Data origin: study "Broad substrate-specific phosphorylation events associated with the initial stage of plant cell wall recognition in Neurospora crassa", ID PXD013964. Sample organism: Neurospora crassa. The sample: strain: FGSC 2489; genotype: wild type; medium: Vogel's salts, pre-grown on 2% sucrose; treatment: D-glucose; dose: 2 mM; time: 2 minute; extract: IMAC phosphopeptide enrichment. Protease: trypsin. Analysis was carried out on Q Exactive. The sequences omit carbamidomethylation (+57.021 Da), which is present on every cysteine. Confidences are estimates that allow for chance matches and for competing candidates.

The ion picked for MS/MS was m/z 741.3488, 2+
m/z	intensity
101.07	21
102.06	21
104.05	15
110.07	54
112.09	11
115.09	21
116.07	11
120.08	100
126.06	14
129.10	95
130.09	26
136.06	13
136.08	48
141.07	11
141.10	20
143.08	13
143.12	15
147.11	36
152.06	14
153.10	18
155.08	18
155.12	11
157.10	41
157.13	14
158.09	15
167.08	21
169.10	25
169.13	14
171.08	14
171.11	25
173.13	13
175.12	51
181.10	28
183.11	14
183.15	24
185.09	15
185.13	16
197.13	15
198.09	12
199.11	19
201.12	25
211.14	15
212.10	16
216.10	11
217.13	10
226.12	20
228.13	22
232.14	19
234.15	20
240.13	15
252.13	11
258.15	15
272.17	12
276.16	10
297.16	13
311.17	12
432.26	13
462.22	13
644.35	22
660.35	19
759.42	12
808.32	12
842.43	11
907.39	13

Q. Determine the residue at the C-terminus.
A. Lysine, written K.

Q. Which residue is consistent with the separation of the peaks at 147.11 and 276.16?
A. The step is 129.05; glutamate (E) has residue mass 129.04 and matches it.

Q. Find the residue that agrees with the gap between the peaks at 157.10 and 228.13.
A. The spacing comes out at 71.03. That corresponds to alanine (A), residue mass 71.04.

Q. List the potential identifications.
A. VGAFSIVCADADEK (confidence 99%)

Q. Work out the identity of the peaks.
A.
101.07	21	none
102.06	21	imm. E
104.05	15	none
110.07	54	none
112.09	11	none
115.09	21	none
116.07	11	none
120.08	100	imm. F
126.06	14	none
129.10	95	a2
130.09	26	y1-NH3
136.06	13	none
136.08	48	none
141.07	11	none
141.10	20	none
143.08	13	none
143.12	15	none
147.11	36	y1
152.06	14	none
153.10	18	none
155.08	18	none
155.12	11	none
157.10	41	b2
157.13	14	none
158.09	15	none
167.08	21	none
169.10	25	none
169.13	14	none
171.08	14	none
171.11	25	none
173.13	13	none
175.12	51	none
181.10	28	none
183.11	14	none
183.15	24	none
185.09	15	none
185.13	16	none
197.13	15	none
198.09	12	none
199.11	19	none
201.12	25	none
211.14	15	none
212.10	16	none
216.10	11	none
217.13	10	none
226.12	20	none
228.13	22	b3
232.14	19	none
234.15	20	none
240.13	15	none
252.13	11	none
258.15	15	y2-H2O
272.17	12	none
276.16	10	y2
297.16	13	none
311.17	12	none
432.26	13	none
462.22	13	y4
644.35	22	none
660.35	19	none
759.42	12	none
808.32	12	y7
842.43	11	none
907.39	13	y8

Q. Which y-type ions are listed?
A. y1, y2, y4, y7 and y8.

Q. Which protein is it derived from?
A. Aspartate aminotransferase (NCU08411, V5IQA2), residues 286 to 299.